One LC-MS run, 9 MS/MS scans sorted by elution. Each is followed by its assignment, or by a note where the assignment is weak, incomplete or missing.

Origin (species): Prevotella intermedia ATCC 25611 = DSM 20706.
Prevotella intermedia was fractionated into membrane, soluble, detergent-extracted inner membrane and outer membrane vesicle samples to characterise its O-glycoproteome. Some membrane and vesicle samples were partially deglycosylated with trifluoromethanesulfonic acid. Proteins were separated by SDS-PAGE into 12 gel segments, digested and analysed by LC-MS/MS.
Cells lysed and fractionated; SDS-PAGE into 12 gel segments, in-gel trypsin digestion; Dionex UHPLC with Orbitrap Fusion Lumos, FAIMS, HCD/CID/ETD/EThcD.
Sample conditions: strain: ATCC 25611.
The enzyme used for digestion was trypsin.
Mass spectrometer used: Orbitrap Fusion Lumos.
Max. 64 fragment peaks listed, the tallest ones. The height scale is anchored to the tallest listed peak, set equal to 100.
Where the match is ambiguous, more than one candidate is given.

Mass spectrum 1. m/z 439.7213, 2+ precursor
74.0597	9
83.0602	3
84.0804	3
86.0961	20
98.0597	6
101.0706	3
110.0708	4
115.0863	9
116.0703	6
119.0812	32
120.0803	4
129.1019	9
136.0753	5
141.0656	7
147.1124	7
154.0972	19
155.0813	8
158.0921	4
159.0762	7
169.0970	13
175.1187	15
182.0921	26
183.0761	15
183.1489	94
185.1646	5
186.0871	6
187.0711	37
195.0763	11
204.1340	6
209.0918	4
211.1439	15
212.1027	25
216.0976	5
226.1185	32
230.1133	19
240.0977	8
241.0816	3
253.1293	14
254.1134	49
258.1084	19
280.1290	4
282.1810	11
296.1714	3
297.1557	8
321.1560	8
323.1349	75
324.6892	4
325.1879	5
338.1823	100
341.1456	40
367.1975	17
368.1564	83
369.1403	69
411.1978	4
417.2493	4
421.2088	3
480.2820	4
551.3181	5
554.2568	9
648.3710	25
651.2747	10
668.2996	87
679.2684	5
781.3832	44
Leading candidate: PINTDYR
Est. probability: 98%
Molecular formula: C38H59N11O13
Intensity explained: 35%
Ion assignments:
ion	m/z
y(2)	338.1823
a(2)	183.1489
y(5)	668.2996
y(6)	781.3832
imm. L/I	86.0961
b(2)	211.1439
y(1)	175.1187
y(5)-NH3	651.2747
imm. T	74.0597
y(4)	554.2568
y(2)-NH3	321.1560
b(3)	325.1879
imm. Y	136.0753
y(1)-NH3	158.0921

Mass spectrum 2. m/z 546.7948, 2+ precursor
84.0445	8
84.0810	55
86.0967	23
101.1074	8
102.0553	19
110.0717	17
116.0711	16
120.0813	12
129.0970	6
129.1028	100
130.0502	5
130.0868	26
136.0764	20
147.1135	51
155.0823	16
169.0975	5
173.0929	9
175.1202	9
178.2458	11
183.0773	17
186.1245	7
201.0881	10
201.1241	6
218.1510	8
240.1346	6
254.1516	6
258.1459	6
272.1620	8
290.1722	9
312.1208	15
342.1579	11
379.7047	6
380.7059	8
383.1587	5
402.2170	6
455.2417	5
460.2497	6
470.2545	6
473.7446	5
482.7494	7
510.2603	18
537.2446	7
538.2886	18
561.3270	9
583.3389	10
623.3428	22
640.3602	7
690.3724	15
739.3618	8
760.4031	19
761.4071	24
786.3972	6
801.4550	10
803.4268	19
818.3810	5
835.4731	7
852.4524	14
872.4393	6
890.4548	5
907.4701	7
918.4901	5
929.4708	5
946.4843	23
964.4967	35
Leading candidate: KGFHLGYE(me)K
Est. probability: 90%
Molecular formula: C52H77N13O13
Intensity explained: 66%
Ion assignments:
ion	m/z
y(1)-H2O	129.1028
imm. K-NH3	84.0810
y(1)	147.1135
y(8)	964.4967
y(1)-NH3	130.0868
imm. L/I	86.0967
b(8)	946.4843
y(5)	623.3428
imm. Y	136.0764
b(7)	803.4268
y(6)	760.4031
prec-NH3 2+	538.2886
y(4)	510.2603
imm. H	110.0717
imm. F	120.0813
int GFH	342.1579
b(5)	583.3389
y(2)	290.1722
y(2)-H2O	272.1620
a(1)	101.1074
y(6) 2+	380.7059
b(6)	640.3602
y(7)	907.4701
b(2)	186.1245
y(8) 2+	482.7494
b(7) 2+	402.2170
b(4)	470.2545
b(7)-NH3	786.3972
b(8) 2+	473.7446
y(7)-NH3	890.4548
a(8)	918.4901
int GFHL	455.2417
b(2)-NH3	169.0975

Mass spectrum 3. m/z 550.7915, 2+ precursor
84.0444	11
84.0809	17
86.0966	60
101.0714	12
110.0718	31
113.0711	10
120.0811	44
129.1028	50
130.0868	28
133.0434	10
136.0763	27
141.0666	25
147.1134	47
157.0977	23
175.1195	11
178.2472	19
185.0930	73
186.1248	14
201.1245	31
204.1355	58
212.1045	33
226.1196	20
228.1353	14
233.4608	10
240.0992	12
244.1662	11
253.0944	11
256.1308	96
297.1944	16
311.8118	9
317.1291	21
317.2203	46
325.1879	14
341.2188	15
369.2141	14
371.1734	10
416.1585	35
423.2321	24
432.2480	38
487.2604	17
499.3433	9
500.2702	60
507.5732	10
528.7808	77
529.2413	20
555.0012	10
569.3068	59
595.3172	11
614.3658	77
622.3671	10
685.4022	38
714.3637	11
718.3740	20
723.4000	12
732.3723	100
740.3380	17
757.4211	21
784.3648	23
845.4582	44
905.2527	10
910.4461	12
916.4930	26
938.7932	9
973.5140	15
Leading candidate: (+26)-TGALYHDIGK
Est. probability: 90%
Intensity explained: 59%
Ion assignments:
ion	m/z
y(6)	732.3723
b(3)	256.1308
b(2)	185.0930
imm. L/I	86.0966
y(5)	569.3068
y(2)	204.1355
y(1)-H2O	129.1028
y(1)	147.1134
y(3)	317.2203
y(7)	845.4582
y(4)	432.2480
int YHD	416.1585
imm. H	110.0718
y(1)-NH3	130.0868
imm. Y	136.0763
y(8)	916.4930
y(7) 2+	423.2321
b(7)	784.3648
a(2)	157.0977
int LYHD	529.2413
y(9) 2+	487.2604
imm. K-NH3	84.0809
y(9)	973.5140
a(4)	341.2188
b(4)	369.2141
y(2)-H2O	186.1248
a(3)	228.1353
y(6)-H2O	714.3637
int HD	253.0944

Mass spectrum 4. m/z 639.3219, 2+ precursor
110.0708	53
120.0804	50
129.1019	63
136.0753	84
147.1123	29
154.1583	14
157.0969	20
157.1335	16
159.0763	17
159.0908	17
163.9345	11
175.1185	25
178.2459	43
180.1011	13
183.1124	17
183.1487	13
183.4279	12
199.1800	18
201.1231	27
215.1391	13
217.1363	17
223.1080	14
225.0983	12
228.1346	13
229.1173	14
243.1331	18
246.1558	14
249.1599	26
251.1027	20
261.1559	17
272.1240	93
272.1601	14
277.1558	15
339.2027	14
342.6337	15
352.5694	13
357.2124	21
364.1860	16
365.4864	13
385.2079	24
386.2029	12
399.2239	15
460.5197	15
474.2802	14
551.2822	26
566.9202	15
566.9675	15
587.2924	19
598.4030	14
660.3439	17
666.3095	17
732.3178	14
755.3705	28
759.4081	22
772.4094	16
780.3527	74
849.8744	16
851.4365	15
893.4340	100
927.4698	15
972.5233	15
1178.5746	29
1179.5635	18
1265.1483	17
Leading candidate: VGDILNDFE(me)NK
Est. probability: 90%
Molecular formula: C56H88N14O20
Intensity explained: 39%
Protein's organism: Prevotella intermedia
Ion assignments:
ion	m/z
y(7)	893.4340
b(3)	272.1240
y(6)	780.3527
a(2)	129.1019
imm. F	120.0804
y(10)	1178.5746
y(1)	147.1123
y(4)	551.2822
b(4)	385.2079
a(4)	357.2124
b(2)	157.0969
y(5)	666.3095
y(2)	261.1559
int GDIL	399.2239
y(3)-H2O	386.2029

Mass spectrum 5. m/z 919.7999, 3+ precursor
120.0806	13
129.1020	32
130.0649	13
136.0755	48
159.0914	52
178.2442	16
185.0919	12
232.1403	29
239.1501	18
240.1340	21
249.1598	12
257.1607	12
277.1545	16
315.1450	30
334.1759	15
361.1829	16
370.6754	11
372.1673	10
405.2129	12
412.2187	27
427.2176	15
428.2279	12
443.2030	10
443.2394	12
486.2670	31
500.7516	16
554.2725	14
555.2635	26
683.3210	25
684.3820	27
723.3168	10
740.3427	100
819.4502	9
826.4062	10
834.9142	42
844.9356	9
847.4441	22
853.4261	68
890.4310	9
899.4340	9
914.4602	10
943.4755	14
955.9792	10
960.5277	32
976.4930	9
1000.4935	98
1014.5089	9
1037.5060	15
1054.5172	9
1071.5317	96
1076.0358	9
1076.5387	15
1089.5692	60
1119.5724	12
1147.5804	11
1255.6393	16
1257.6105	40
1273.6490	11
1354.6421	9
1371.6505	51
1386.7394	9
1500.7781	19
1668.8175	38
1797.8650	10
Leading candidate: KQWQIYIEPSINWAFLGQH(cam)EGR
Est. probability: 90%
Molecular formula: C128H185N35O34
Intensity explained: 85%
Ion assignments:
ion	m/z
y(6)	740.3427
y(8)	1000.4935
y(9)	1071.5317
y(7)	853.4261
b(8)	1089.5692
imm. W	159.0914
y(11)	1371.6505
imm. Y	136.0755
y(14) 2+	834.9142
y(10)	1257.6105
y(14)	1668.8175
b(7)	960.5277
int QW	315.1450
y(2)	232.1403
int PSIN	412.2187
b(5)	684.3820
y(4)	555.2635
y(5)	683.3210
b(6)	847.4441
b(2)-NH3	240.1340
b(12)	1500.7781
b(2)-H2O	239.1501
b(10)-H2O	1255.6393
int IY	277.1545
y(8) 2+	500.7516
y(3)	361.1829
y(7) 2+	427.2176
y(17) 2+	1037.5060
b(4)-NH3	554.2725
b(2)-H2O 2+	120.0806
int WQI	428.2279
b(3)	443.2394
b(2)	257.1607
int PS	185.0919
int IY-CO	249.1598
int QIY	405.2129
y(6) 2+	370.6754
b(10)	1273.6490
int NWA	372.1673
y(14)-NH3 2+	826.4062
int QWQ	443.2030
y(15)	1797.8650
y(6)-NH3	723.3168
y(16) 2+	955.9792
y(15) 2+	899.4340
b(11)	1386.7394
y(15)-H2O 2+	890.4310
a(6)	819.4502

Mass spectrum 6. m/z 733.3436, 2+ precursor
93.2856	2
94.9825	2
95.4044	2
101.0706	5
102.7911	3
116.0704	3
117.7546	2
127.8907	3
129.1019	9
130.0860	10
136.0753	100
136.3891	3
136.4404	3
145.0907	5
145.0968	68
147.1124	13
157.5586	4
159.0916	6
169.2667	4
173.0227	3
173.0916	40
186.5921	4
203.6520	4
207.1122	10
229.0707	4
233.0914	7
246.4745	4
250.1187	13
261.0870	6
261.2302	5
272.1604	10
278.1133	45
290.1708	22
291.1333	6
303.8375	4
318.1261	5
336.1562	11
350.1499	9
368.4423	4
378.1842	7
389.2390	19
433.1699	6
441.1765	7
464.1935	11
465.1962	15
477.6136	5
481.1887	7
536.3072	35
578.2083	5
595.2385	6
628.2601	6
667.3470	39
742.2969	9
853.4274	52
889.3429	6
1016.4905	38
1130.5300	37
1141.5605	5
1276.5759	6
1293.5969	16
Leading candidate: TAYNYWMFVE(me)K
Est. probability: 90%
Molecular formula: C71H96N14O18S
Intensity explained: 83%
Ion assignments:
ion	m/z
imm. Y	136.0753
a(2)	145.0968
y(6)	853.4274
int YN	278.1133
b(2)	173.0916
y(5)	667.3470
y(7)	1016.4905
y(8)	1130.5300
y(4)	536.3072
y(2)	290.1708
y(3)	389.2390
y(9)	1293.5969
int WMF	465.1962
y(1)	147.1124
int YN-CO	250.1187
b(3)	336.1562
int NYW	464.1935
y(2)-H2O	272.1604
y(1)-NH3	130.0860
int YW	350.1499
y(1)-H2O	129.1019
int YWM	481.1887
int MFV	378.1842
int YNY	441.1765
imm. W	159.0916
b(4)-NH3	433.1699
y(9)-NH3	1276.5759
int YWMF	628.2601
int WM	318.1261

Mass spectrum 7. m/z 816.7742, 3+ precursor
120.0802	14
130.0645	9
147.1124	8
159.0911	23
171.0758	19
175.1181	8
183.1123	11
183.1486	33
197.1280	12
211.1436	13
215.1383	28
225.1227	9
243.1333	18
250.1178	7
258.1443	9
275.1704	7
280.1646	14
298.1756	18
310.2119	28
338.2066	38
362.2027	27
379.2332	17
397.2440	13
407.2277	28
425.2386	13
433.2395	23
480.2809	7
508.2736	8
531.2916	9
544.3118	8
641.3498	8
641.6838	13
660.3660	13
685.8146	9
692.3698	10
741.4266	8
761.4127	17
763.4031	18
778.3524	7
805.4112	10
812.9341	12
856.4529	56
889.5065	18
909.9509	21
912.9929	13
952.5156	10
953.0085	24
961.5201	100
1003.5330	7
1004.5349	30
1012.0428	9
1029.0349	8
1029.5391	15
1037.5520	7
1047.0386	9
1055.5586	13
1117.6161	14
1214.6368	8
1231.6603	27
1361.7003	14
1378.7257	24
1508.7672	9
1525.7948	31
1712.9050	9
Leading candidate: unidentified

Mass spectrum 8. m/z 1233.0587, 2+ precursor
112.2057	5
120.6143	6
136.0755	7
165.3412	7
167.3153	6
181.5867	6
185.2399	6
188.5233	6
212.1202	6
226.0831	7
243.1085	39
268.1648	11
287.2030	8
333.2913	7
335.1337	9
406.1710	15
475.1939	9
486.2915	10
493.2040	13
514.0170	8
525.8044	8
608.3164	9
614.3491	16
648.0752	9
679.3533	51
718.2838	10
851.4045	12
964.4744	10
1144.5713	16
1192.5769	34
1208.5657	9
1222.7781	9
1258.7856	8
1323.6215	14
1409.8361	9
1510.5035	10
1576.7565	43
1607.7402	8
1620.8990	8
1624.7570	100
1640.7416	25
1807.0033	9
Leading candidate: NQYSM(ox)SLPGFMPMIGDAFGQTR as its M+1 isotope
Est. probability: 90%
Molecular formula: C107H162N28O33S3
Intensity explained: 55%
Ion assignments:
ion	m/z
y(15)	1624.7570
y(6)	679.3533
b(2)	243.1085
y(11)	1192.5769
b(3)	406.1710
y(12)	1323.6215
b(4)	493.2040
y(8)	851.4045
int LPG	268.1648
y(9)	964.4744
y(5)	608.3164
b(4)-H2O	475.1939
y(15)-NH3	1607.7402
b(2)-NH3	226.0831
imm. Y	136.0755

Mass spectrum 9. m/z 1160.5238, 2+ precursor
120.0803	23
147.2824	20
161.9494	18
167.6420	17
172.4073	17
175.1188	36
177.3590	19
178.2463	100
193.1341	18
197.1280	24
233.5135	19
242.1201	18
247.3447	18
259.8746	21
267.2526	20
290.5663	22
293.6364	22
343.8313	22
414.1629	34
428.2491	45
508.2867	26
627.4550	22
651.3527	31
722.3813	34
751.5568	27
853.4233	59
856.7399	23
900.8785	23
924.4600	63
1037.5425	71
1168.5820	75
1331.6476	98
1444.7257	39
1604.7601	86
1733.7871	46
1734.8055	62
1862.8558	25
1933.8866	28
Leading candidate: GTDNAQEC(cam)LYMLAMAE(me)YGLR
Est. probability: 90%
Molecular formula: C98H154N26O33S3
Intensity explained: 46%
Ion assignments:
ion	m/z
y(11)	1331.6476
y(13)	1604.7601
y(10)	1168.5820
y(9)	1037.5425
y(8)	924.4600
y(7)	853.4233
y(14)	1733.7871
y(12)	1444.7257
y(1)	175.1188
y(6)	722.3813
y(4)	508.2867